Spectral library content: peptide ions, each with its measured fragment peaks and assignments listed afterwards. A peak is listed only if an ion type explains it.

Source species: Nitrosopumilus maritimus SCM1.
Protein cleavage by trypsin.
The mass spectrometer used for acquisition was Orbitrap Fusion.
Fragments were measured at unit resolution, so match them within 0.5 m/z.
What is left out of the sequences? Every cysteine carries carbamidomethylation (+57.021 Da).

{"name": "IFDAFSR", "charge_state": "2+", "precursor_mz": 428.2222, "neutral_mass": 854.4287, "peak_list": [
  {"moz": 120.15, "I": 67, "ann": "imm(F)"},
  {"moz": 158.12, "I": 3, "ann": "y1-NH3"},
  {"moz": 175.16, "I": 13, "ann": "y1"},
  {"moz": 233.23, "I": 38, "ann": "a2"},
  {"moz": 244.21, "I": 30, "ann": "y2-H2O or b2-NH3"},
  {"moz": 261.20, "I": 7, "ann": "b2"},
  {"moz": 262.23, "I": 5, "ann": "y2"},
  {"moz": 376.18, "I": 3, "ann": "b3"},
  {"moz": 392.27, "I": 6, "ann": "y3-NH3"},
  {"moz": 409.24, "I": 7, "ann": "y3"},
  {"moz": 480.31, "I": 54, "ann": "y4"},
  {"moz": 481.32, "I": 13, "ann": "y4 13C"},
  {"moz": 578.33, "I": 6, "ann": "y5-NH3"},
  {"moz": 595.37, "I": 100, "ann": "y5"},
  {"moz": 596.30, "I": 30, "ann": "y5 13C"},
  {"moz": 725.36, "I": 3, "ann": "y6-NH3"},
  {"moz": 742.41, "I": 66, "ann": "y6"},
  {"moz": 743.42, "I": 29, "ann": "y6 13C"}
]}
Est. probability: 0.99

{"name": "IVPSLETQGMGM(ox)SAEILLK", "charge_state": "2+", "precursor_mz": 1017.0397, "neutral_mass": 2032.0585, "peak_list": [
  {"moz": 147.12, "I": 8, "ann": "y1"},
  {"moz": 185.16, "I": 19, "ann": "a2"},
  {"moz": 213.18, "I": 6, "ann": "b2"},
  {"moz": 260.24, "I": 12, "ann": "y2"},
  {"moz": 373.29, "I": 11, "ann": "y3"},
  {"moz": 486.44, "I": 5, "ann": "y4"},
  {"moz": 510.35, "I": 9, "ann": "b5"},
  {"moz": 615.42, "I": 6, "ann": "y5"},
  {"moz": 638.37, "I": 6, "ann": "y12-H2O^2+"},
  {"moz": 639.40, "I": 6, "ann": "b6"},
  {"moz": 686.53, "I": 5, "ann": "y6"},
  {"moz": 773.52, "I": 9, "ann": "y7"},
  {"moz": 901.98, "I": 13, "ann": "y17-H2O^2+"},
  {"moz": 911.06, "I": 100, "ann": "y17^2+"},
  {"moz": 977.56, "I": 13, "ann": "y9"},
  {"moz": 978.61, "I": 5, "ann": "y9 13C"},
  {"moz": 1108.57, "I": 8, "ann": "y10"},
  {"moz": 1165.65, "I": 39, "ann": "y11"},
  {"moz": 1166.62, "I": 14, "ann": "y11 13C"},
  {"moz": 1276.72, "I": 5, "ann": "y12-NH3"},
  {"moz": 1293.75, "I": 12, "ann": "y12"},
  {"moz": 1294.75, "I": 8, "ann": "y12 13C"},
  {"moz": 1330.78, "I": 8, "ann": "b13-NH3"},
  {"moz": 1331.73, "I": 5, "ann": "b13-NH3 13C"},
  {"moz": 1394.79, "I": 27, "ann": "y13"},
  {"moz": 1395.75, "I": 9, "ann": "y13 13C"},
  {"moz": 1523.86, "I": 14, "ann": "y14"},
  {"moz": 1524.76, "I": 8, "ann": "y14 13C"},
  {"moz": 1636.94, "I": 5, "ann": "y15"},
  {"moz": 1820.92, "I": 9, "ann": "y17"}
]}
Est. probability: 0.85
Not ruled out: IVPSLETQGM(ox)GMSAEILLK	0.15

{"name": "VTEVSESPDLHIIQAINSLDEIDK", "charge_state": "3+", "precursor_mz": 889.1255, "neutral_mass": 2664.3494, "peak_list": [
  {"moz": 173.16, "I": 35, "ann": "a2"},
  {"moz": 183.10, "I": 48, "ann": "b2-H2O"},
  {"moz": 201.13, "I": 49, "ann": "b2"},
  {"moz": 262.11, "I": 16, "ann": "y2"},
  {"moz": 312.19, "I": 74, "ann": "b3-H2O"},
  {"moz": 330.18, "I": 41, "ann": "b3"},
  {"moz": 429.25, "I": 19, "ann": "b4"},
  {"moz": 504.31, "I": 23, "ann": "y4"},
  {"moz": 933.50, "I": 38, "ann": "y8"},
  {"moz": 934.49, "I": 16, "ann": "y8 13C"},
  {"moz": 967.56, "I": 28, "ann": "y17^2+ or b18^2+"},
  {"moz": 1011.05, "I": 43, "ann": "y18^2+"},
  {"moz": 1046.59, "I": 22, "ann": "y9"},
  {"moz": 1066.57, "I": 12, "ann": "y19-H2O^2+"},
  {"moz": 1075.60, "I": 17, "ann": "y19^2+"},
  {"moz": 1117.62, "I": 20, "ann": "y10"},
  {"moz": 1119.09, "I": 100, "ann": "y20^2+"},
  {"moz": 1168.62, "I": 34, "ann": "y21^2+"},
  {"moz": 1233.21, "I": 26, "ann": "y22^2+"},
  {"moz": 1245.66, "I": 33, "ann": "y11"},
  {"moz": 1246.67, "I": 15, "ann": "y11 13C"},
  {"moz": 1283.65, "I": 15, "ann": "y23^2+"},
  {"moz": 1358.78, "I": 36, "ann": "y12"},
  {"moz": 1359.75, "I": 22, "ann": "y12 13C"},
  {"moz": 1471.83, "I": 21, "ann": "y13"}
]}
Est. probability: 0.99